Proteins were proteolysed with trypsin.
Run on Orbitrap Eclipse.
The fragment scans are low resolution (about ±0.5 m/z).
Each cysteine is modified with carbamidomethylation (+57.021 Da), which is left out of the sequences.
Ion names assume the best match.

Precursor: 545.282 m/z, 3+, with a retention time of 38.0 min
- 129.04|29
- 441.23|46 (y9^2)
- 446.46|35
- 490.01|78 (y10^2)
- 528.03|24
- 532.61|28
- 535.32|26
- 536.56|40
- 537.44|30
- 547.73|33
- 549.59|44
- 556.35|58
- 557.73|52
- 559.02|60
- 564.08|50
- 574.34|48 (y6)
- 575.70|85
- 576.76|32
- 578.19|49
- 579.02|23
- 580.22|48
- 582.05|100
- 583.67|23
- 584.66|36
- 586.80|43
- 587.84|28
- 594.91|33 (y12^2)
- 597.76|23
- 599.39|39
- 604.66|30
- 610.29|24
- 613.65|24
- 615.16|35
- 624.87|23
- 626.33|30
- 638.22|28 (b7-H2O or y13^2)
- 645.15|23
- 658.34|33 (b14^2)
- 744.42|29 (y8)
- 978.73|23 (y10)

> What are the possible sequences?
- ESAASPLPHGLPTGSGR - 99%

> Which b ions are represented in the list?
b14.

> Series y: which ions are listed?
y6, y8, y9, y10 and y12.